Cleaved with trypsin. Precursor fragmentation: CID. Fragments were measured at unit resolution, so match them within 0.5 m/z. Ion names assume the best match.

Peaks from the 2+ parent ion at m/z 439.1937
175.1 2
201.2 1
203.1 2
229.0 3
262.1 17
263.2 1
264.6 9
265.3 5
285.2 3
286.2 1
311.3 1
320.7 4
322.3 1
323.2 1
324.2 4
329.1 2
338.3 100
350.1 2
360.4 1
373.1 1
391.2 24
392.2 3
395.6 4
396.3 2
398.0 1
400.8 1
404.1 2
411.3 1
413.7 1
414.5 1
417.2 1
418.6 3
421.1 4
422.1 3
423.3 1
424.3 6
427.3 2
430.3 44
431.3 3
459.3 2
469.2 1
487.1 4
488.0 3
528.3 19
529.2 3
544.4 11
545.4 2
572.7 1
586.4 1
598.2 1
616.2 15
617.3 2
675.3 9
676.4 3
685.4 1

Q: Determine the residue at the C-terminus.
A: That is arginine (R).

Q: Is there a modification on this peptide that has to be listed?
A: No.

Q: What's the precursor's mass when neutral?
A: Taking the proton mass 1.00728 off the m/z and then multiplying by 2 gives 876.373 Da.

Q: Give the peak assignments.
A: {"262.1": "y_2", "391.2": "y_3", "528.3": "y_4", "264.6": "y_4(2+)", "675.3": "y_5", "338.3": "y_5(2+)", "487.1": "b_4", "616.2": "b_5", "430.3": "parent-18(2+)", "392.2": "y_3 M+1", "529.2": "y_4 M+1", "617.3": "b_5 M+1", "676.4": "y_5 M+1"}

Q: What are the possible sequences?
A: SDFHESR - almost certain, 99%

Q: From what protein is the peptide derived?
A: Aspartate--tRNA ligase (aspS, A0A1M6BWM7, Butyrivibrio fibrisolvens), residues 325 to 331.